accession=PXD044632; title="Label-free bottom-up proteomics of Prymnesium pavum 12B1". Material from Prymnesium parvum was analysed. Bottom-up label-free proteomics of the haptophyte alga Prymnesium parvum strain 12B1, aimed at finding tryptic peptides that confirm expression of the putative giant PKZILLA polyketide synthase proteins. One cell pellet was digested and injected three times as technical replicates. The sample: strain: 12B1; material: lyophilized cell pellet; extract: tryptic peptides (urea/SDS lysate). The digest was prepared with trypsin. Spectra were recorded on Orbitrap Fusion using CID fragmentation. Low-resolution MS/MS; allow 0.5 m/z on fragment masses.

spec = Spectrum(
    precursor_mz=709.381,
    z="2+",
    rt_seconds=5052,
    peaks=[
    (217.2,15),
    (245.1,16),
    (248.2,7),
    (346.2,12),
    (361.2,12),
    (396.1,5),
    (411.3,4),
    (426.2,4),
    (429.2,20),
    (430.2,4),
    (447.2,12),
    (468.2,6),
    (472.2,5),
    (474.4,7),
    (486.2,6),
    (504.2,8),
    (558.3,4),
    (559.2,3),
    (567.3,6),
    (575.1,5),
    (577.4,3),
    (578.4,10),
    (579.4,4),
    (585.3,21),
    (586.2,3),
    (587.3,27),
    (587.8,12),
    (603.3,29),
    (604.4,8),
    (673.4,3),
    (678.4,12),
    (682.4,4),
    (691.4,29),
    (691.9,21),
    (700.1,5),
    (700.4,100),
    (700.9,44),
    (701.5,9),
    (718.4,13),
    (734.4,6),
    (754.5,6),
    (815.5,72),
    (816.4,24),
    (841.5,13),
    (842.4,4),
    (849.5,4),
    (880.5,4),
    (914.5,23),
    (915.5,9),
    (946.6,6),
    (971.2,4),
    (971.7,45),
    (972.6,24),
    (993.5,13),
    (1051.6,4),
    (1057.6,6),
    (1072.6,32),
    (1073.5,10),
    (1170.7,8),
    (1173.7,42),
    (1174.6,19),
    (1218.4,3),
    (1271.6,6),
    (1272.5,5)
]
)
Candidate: MLTTGVDPEILTK
P(correct): 0.99
Calculated mass: 1416.7534 Da
Backbone bonds with an ion: 10 of 12
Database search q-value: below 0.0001
Order taken from the database: M1-L2, P8-E9
Assigned peaks: a2 at 217.2 | b2 at 245.1 | y2 at 248.2 | b3 at 346.2 | y3 at 361.2 | b4-H2O at 429.2 | b4 at 447.2 | y4 at 474.4 | b5 at 504.2 | y11-H2O++ at 578.4 | b6-H2O at 585.3 | b6-H2O iso1 at 586.2 | y11++ at 587.3 | b6 or y5 at 603.3 | y6-H2O at 682.4 | b7 at 718.4 | y7 at 815.5 | y7 iso1 at 816.4 | y8 at 914.5 | y8 iso1 at 915.5 | y9 at 971.7 | y9 iso1 at 972.6 | b10 at 1057.6 | y10 at 1072.6 | y10 iso1 at 1073.5 | b11 at 1170.7 | y11 at 1173.7 | y11 iso1 at 1174.6 | b12 at 1271.6 | b12 iso1 at 1272.5